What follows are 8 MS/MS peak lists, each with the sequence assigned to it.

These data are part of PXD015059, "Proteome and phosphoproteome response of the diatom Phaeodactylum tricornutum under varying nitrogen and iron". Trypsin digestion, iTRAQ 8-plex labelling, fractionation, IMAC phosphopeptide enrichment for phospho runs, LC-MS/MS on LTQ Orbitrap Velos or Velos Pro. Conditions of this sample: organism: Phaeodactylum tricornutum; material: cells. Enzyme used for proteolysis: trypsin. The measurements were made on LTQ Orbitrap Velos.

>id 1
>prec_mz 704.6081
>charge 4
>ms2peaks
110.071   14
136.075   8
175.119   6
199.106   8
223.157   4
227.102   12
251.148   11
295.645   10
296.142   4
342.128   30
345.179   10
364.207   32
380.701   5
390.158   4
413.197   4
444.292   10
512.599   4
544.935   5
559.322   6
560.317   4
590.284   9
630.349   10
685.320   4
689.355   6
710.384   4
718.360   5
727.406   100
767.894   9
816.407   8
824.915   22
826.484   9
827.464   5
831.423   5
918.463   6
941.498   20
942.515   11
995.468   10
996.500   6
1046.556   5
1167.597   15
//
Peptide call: HLAMHVAASKPEYVNPEDVPADVVAR
Confidence: confident
Runners-up: n/a
Mods: none
Chemical formula: C124H195N35O38S
Theoretical neutral mass: 2814.4123 Da
Share of listed intensity explained: 89%
Cleavages seen: 17 of 25
Order taken from the database: H1-L2, A3-H5, P11-Y13, P16-E17, V23-A25
Peaks accounted for: immonium H (110.071), immonium Y (136.075), y1+ (175.119), int. PE-CO (199.106), a2+ (223.157), int. PE (227.102), b2+ (251.148), b5++ (295.645), int. PED (342.128), b6++ (345.179), y7++ (364.207), b7++ (380.701), y4+ (444.292), y5+ (559.322), b5+ (590.284), y6+ (630.349), b6+ (689.355), y7-NH3+ (710.384), b13++ (718.360), y7+ (727.406), b14++ (767.894), b15-NH3++ (816.407), b15++ (824.915), y8+ (826.484), b8+ (831.423), b9+ (918.463), y9+ (941.498), b18++ (995.468), b10+ (1046.556), y11+ (1167.597)

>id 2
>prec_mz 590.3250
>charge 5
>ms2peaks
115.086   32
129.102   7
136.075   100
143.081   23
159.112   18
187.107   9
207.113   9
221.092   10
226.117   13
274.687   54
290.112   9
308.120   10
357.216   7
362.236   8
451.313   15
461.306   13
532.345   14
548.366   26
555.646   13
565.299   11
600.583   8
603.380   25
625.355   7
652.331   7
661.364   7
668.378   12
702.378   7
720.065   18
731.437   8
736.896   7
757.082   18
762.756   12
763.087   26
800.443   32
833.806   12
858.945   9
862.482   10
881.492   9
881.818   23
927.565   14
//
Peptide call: AAYGSVLQGYHNQVKPHVAPVQAAVSKK
Confidence: fairly confident
Runners-up: n/a
Mods: none
Chemical formula: C133H211N39O37
Theoretical neutral mass: 2946.5828 Da
Share of listed intensity explained: 59%
Cleavages seen: 12 of 27
Order taken from the database: S5-V6, G9-A19, P20-V21, S26-K28
Peaks accounted for: a2+ (115.086), y1-H2O+ (129.102), immonium Y (136.075), b2+ (143.081), int. SV-CO (159.112), int. SV (187.107), int. YG (221.092), y7-H2O++ (357.216), y3+ (362.236), y4+ (461.306), y5+ (532.345), y6+ (603.380), y20+++ (720.065), y7+ (731.437), y21+++ (762.756), y21+++ isotope (763.087), y22+++ (800.443), y24+++ (862.482), y25+++ (881.492), y9+ (927.565)

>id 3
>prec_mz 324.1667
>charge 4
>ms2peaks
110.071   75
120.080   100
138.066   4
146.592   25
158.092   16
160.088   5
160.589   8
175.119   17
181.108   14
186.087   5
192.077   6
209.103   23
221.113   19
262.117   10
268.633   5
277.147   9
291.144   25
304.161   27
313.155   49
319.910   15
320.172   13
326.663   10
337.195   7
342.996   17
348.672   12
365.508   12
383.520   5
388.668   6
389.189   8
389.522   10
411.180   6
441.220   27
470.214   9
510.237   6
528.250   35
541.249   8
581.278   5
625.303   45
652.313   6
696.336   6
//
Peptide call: KAHFNAPSHER
Confidence: confident
Runners-up: n/a
Mods: none
Chemical formula: C56H84N20O16
Theoretical neutral mass: 1292.6374 Da
Share of listed intensity explained: 85%
Cleavages seen: 9 of 10
Order taken from the database: F4-N5
Peaks accounted for: immonium H (110.071), immonium F (120.080), y1-NH3+ (158.092), b3-NH3++ (160.589), y1+ (175.119), int. NA (186.087), y5+++ (209.103), y3++ (221.113), int. FN (262.117), b5-NH3++ (291.144), y2+ (304.161), y5++ (313.155), prec-NH3++++ (319.910), b3-NH3+ (320.172), b6-NH3++ (326.663), b3+ (337.195), y6++ (348.672), y9+++ (365.508), y10+++ (389.189), y10+++ isotope (389.522), y3+ (441.220), int. AHFN (470.214), y4-H2O+ (510.237), y4+ (528.250), b5-NH3+ (581.278), y5+ (625.303), b6-NH3+ (652.313), y6+ (696.336)

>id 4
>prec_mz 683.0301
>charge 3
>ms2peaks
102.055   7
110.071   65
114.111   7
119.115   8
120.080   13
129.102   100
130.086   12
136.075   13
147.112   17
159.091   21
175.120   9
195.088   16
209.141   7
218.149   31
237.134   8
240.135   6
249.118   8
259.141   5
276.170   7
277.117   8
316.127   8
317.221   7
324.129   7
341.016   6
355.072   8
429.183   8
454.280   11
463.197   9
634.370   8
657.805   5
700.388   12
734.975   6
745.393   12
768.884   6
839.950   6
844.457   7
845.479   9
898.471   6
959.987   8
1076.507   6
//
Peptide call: KFEWLQNEKVYQHVAK
Confidence: confident
Runners-up: n/a
Mods: none
Chemical formula: C96H143N25O25
Theoretical neutral mass: 2046.0687 Da
Share of listed intensity explained: 72%
Cleavages seen: 8 of 15
Order taken from the database: E3-K9, Y11-Q12
Peaks accounted for: immonium E (102.055), immonium H (110.071), immonium F (120.080), y1-H2O+ (129.102), y1-NH3+ (130.086), immonium Y (136.075), y1+ (147.112), immonium W (159.091), y2+ (218.149), int. HV (237.134), b2-NH3+ (259.141), b2+ (276.170), int. FE (277.117), int. EW (316.127), y3+ (317.221), int. YQH (429.183), y4+ (454.280), int. FEW (463.197), y6+ (745.393), y7+ (844.457), y15++ (959.987)

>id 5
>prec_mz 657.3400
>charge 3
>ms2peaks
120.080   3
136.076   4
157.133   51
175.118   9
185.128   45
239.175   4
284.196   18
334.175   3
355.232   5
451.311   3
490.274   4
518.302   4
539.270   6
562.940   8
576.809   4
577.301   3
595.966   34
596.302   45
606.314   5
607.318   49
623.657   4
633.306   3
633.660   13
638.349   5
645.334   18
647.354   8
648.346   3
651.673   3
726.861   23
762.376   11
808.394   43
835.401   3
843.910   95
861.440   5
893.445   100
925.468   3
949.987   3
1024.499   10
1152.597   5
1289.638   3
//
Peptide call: ALVAYYHKYVDEQSKR
Confidence: confident
Runners-up: n/a
Mods: none
Chemical formula: C90H136N24O26
Theoretical neutral mass: 1969.0058 Da
Share of listed intensity explained: 86%
Cleavages seen: 13 of 15
Order taken from the database: Q13-K15
Peaks accounted for: immonium Y (136.076), a2+ (157.133), y1+ (175.118), b2+ (185.128), b3+ (284.196), int. VAY (334.175), b4+ (355.232), b5+ (518.302), y13+++ (562.940), y9++ (576.809), y14+++ (595.966), b10-NH3++ (596.302), y15+++ (633.660), y10++ (645.334), y5+ (647.354), prec-NH3+++ (651.673), b12++ (726.861), y6+ (762.376), y12++ (808.394), y13-NH3++ (835.401), y13++ (843.910), y7+ (861.440), y14++ (893.445), y15++ (949.987), y8+ (1024.499), y9+ (1152.597), y10+ (1289.638)

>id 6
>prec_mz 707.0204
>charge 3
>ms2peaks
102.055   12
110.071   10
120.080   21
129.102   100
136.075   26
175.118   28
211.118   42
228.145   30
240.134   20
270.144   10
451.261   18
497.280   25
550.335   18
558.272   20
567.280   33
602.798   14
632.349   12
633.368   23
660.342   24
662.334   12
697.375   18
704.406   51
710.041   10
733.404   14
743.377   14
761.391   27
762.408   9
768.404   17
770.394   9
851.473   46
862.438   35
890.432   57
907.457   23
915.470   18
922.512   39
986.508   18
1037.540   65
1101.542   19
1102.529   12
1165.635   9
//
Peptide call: ARPATYTEKDAFAM(ox)VYLR
Confidence: fairly confident
Runners-up: n/a
Mods: oxidation on M14
Chemical formula: C95H147N25O28S
Theoretical neutral mass: 2118.0568 Da
Share of listed intensity explained: 77%
Cleavages seen: 12 of 17
Order taken from the database: A1-R2, P3-T5, A13-M14, Y16-L17
Peaks accounted for: immonium E (102.055), immonium F (120.080), immonium Y (136.075), y1+ (175.118), b2-NH3+ (211.118), b2+ (228.145), int. PAT (270.144), y3+ (451.261), b5+ (497.280), y4+ (550.335), b10-H2O++ (558.272), b10++ (567.280), b11++ (602.798), a6+ (632.349), y5-CH4SO+ (633.368), b6+ (660.342), y6-CH4SO+ (704.406), b7-H2O+ (743.377), b7+ (761.391), y6+ (768.404), y7-CH4SO+ (851.473), a8+ (862.438), b8+ (890.432), y7+ (915.470), y8-CH4SO+ (922.512), y8+ (986.508), y9-CH4SO+ (1037.540), y9+ (1101.542), y10-CH4SO+ (1165.635)

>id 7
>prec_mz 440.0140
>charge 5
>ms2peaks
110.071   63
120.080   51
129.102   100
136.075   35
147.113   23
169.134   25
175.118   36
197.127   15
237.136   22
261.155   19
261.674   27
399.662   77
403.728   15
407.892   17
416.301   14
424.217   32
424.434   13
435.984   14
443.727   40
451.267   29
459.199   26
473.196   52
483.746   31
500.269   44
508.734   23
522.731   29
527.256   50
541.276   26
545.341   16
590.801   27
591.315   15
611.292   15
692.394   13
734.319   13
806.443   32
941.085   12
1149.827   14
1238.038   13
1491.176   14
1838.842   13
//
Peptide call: KC(cam)EQHDFVVSC(cam)NFELKR
Confidence: confident
Runners-up: n/a
Mods: carbamidomethylation on C2 and carbamidomethylation on C11
Chemical formula: C94H146N28O29S2
Theoretical neutral mass: 2195.0252 Da
Share of listed intensity explained: 41%
Cleavages seen: 9 of 16
Order taken from the database: K1-D6, N12-F13, L15-K16
Peaks accounted for: immonium H (110.071), immonium F (120.080), y1+ (175.118), b6++ (399.662), y6++ (403.728), y3+ (416.301), b7++ (473.196), y7++ (483.746), b8++ (522.731), y8++ (527.256), y4+ (545.341), y6+ (806.443)

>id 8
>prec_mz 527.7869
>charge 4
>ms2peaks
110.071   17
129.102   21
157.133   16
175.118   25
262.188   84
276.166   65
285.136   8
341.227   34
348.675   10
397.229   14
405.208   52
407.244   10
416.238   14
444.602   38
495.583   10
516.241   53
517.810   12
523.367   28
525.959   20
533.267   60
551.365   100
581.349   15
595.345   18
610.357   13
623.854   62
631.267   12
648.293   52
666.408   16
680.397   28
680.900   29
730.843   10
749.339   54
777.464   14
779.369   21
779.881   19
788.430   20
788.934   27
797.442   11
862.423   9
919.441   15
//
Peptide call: ALRPLPEKFHGLTDQETR
Confidence: confident
Runners-up: n/a
Mods: none
Chemical formula: C93H150N28O28
Theoretical neutral mass: 2107.1174 Da
Share of listed intensity explained: 75%
Cleavages seen: 11 of 17
Order taken from the database: A1-R3, P4-L5, P6-E7, K8-H10
Peaks accounted for: immonium H (110.071), a2+ (157.133), y1+ (175.118), y2+ (276.166), int. FH (285.136), b3+ (341.227), b10+++ (397.229), y3+ (405.208), b11+++ (416.238), y4-NH3+ (516.241), b9-H2O++ (517.810), a5+ (523.367), b14+++ (525.959), y4+ (533.267), b5+ (551.365), b10++ (595.345), b11++ (623.854), y5-NH3+ (631.267), y5+ (648.293), b12++ (680.397), b12++ isotope (680.900), y6+ (749.339), b7+ (777.464), b14++ (788.430), b14++ isotope (788.934), y7+ (862.423), y8+ (919.441)